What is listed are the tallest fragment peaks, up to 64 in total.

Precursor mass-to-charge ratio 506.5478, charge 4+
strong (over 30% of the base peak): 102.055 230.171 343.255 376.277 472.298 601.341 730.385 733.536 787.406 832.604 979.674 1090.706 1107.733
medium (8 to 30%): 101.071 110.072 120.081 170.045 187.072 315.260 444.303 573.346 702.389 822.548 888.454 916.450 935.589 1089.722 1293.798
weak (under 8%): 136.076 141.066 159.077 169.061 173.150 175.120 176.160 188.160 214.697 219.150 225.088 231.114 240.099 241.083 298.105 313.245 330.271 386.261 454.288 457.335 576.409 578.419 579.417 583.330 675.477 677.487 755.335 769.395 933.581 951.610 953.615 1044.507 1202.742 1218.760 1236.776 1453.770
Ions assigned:
m/z 376.28: y1+ +K(tmt)
m/z 733.54: y2+ +K(tmt)
m/z 832.60: y3+ +V
m/z 979.67: y4+ +F
m/z 1107.73: y5+ +Q
m/z 1236.78: y6+ +E
m/z 1293.80: y7+ +G
m/z 343.26: b1+ +(tmt)-L
m/z 472.30: b2+ +E
m/z 601.34: b3+ +E
m/z 730.39: b4+ +E
m/z 787.41: b5+ +G
m/z 916.45: b6+ +E
m/z 1044.51: b7+ +Q
m/z 1090.71: y5-NH3+
m/z 1218.76: y6-H2O+
m/z 454.29: b2-H2O+
m/z 583.33: b3-H2O+
m/z 769.40: b5-H2O+
m/z 315.26: a1+
m/z 444.30: a2+
m/z 573.35: a3+
m/z 702.39: a4+
m/z 888.45: a6+
m/z 159.08: internal EG-CO
m/z 169.06: internal EG-H2O
m/z 187.07: internal EG
m/z 457.34: internal VK(tmt)
m/z 101.07: imm Q
m/z 102.06: imm E
m/z 120.08: imm F
m/z 230.17: intact tag
Proposed peptide: (tmt)-LEEEGEQFVK(tmt)K(tmt) (99%)
Elemental formula: C83[13C]12H154N17[15N]3O27
Monoisotopic mass: 2022.1606 Da
Error: +0.7 ppm
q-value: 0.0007
Precursor neutral mass: 2022.162 Da
Residues the ladder does not order: none

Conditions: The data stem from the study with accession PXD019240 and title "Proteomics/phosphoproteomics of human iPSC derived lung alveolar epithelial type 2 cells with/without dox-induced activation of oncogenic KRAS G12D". The sample originates from Homo sapiens. The sample: strain: iPSC line with NKX2-1 GFP and SFTPC tdTomato reporters; material: iPSC-derived alveolar epithelial type 2 cells; genotype: doxycycline-inducible KRAS G12D in AAVS1; extract: whole proteome; tmt mix: doxycycline vs vehicle. The digestion used trypsin. Recorded on Q Exactive HF-X. These are deconvoluted peaks, so an ion of higher charge, the precursor included, can appear at its 1+ m/z.